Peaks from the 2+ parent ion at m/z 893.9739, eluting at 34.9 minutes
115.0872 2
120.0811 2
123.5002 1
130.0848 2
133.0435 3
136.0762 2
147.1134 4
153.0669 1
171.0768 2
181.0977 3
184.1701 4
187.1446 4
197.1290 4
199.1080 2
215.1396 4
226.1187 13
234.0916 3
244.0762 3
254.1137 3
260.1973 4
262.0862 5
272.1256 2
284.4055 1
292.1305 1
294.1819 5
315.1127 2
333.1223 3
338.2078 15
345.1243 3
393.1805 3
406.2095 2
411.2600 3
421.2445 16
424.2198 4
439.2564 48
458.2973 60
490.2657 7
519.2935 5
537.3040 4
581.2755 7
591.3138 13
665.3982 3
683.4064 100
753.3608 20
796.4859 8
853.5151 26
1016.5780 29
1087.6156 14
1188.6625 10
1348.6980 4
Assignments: 130.0848 = y1-NH3, 133.0435 = imm C(cam), 136.0762 = imm Y, 147.1134 = y1, 181.0977 = internal PT-H2O, 187.1446 = internal LT-CO, 197.1290 = a2, 199.1080 = internal PT, 215.1396 = internal LT, 226.1187 = internal PQ, 234.0916 = internal TC[Carbamidomethyl]-CO, 244.0762 = internal TC[Carbamidomethyl]-H2O, 260.1973 = y2, 262.0862 = internal TC[Carbamidomethyl], 292.1305 = internal AYG, 315.1127 = internal C[Carbamidomethyl]TA-H2O, 333.1223 = internal C[Carbamidomethyl]TA, 338.2078 = b3, 393.1805 = internal TAYG, 411.2600 = a4, 421.2445 = b4-H2O, 424.2198 = internal PQPT, 439.2564 = b4, 458.2973 = y4, 537.3040 = internal PQPTI, 581.2755 = b5-H2O, 665.3982 = y6-H2O, 683.4064 = y6, 753.3608 = b7-H2O, 796.4859 = y7, 853.5151 = y8, 1016.5780 = y9, 1087.6156 = y10, 1188.6625 = y11, 1348.6980 = y12
Call: [Gln->pyro-Glu]-QILTC[Carbamidomethyl]TAYGIPQPTIK (0.99)
PTMs: cyclisation to pyroglutamate on the N-terminus and carbamidomethylation on C5 | Elemental formula: C81H131N19O24S | Share of listed intensity explained: 89% | Backbone bonds with an ion: 11 of 15 | Organism: Homo sapiens | Neutral mass: 1785.933 Da | Residues whose order the peaks leave open: Q1-L3, P11-Q12, P13-T14

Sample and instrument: The biological source of the sample is Homo sapiens. Recorded for this sample: material: amniotic fluid. The peptides result from digestion with trypsin. Run on Orbitrap Exploris 480.